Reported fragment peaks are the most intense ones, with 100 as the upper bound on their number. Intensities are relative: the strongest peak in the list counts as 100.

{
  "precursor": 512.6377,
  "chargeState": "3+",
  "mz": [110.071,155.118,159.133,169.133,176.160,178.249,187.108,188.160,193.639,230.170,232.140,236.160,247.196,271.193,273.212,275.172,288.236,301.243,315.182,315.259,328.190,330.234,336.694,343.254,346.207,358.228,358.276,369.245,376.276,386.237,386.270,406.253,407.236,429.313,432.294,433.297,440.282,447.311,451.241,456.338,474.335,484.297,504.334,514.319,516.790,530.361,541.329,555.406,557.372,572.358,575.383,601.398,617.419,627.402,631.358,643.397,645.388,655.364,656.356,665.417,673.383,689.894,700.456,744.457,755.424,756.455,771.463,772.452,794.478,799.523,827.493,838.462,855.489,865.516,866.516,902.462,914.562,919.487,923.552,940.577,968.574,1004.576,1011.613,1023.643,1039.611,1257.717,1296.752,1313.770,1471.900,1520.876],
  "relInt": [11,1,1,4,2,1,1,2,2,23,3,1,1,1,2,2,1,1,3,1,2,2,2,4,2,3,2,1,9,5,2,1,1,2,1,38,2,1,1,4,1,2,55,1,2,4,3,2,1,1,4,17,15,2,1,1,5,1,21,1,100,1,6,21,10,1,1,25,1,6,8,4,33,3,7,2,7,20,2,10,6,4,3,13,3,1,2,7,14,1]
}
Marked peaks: 376.276 y1 +K[+229.1629] | 433.297 y2 +G | 504.334 y3 +A | 617.419 y4 +I | 386.270 b1 +[+229.1629]-R | 193.639 b1^2 | 673.383 b4 +ATD | 772.452 b5 +V | 919.487 b6 +M[+15.9949] | 516.790 b7^2 +I | 700.456 y5-CH4SO | 799.523 y6-CH4SO | 440.282 b2-NH3 | 541.329 b3-NH3 | 656.356 b4-NH3 | 328.190 b4-H2O^2 | 755.424 b5-NH3 | 855.489 b6-CH4SO | 902.462 b6-NH3 | 451.241 b6-H2O^2 | 968.574 b7-CH4SO | 1039.611 b8-CH4SO | 358.276 a1 | 429.313 a2 | 530.361 a3 | 645.388 a4 | 744.457 a5 | 230.170 whole tag
Sequences that fit:
- [+229.1629]-RATDVM[+15.9949]IAGK[+229.1629], probability 0.99
Molecular formula: C60[13C]8H120N16[15N]2O19S
Calculated mass: 1534.8907 Da
Mass error: +0.4 ppm
Intensity explained: 68%
Backbone bonds with an ion: 7 of 9
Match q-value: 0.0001
Organism: Homo sapiens
Residues whose order the peaks leave open: A2-D4

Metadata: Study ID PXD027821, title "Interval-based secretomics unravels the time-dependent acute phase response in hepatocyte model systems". The sample derives from Homo sapiens. The sample: material: secretome (cell culture supernatant). The proteins underwent trypsin digestion. Recorded on Q Exactive.